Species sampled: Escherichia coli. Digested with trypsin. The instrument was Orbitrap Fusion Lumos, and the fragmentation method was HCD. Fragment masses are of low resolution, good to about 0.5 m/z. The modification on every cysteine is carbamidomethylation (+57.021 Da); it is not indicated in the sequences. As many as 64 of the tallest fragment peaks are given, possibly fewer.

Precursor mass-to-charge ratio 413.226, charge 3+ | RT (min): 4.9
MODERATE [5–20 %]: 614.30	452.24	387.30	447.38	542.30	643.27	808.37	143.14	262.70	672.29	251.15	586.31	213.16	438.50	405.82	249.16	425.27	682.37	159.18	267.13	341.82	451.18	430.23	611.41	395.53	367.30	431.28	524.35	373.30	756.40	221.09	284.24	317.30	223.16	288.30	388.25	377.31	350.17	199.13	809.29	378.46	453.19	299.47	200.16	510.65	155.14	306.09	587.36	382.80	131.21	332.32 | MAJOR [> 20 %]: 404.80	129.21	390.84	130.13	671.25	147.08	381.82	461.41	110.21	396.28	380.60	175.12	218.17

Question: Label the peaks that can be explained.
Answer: 147.08 = y(1) +K | 218.17 = y(2) +A | 317.30 = y(3) +V | 159.18 = y(3)^2+ | 430.23 = y(4) +L | 284.24 = y(5)^2+ +H | 542.30 = b(5) | 671.25 = b(6) +E | 808.37 = b(7) +H | 404.80 = b(7)^2+ | 461.41 = b(8)^2+ +L | 510.65 = b(9)^2+ +V | 129.21 = y(1)-H2O | 452.24 = b(8)-H2O^2+ | 672.29 = b(6) isotope | 809.29 = b(7) isotope

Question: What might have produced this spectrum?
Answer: ERAGQEHLVAK (confident)

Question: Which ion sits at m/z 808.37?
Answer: Ion b(7) is the peak at m/z 808.37: the first 7 residues (ERAGQEH), charge 1+.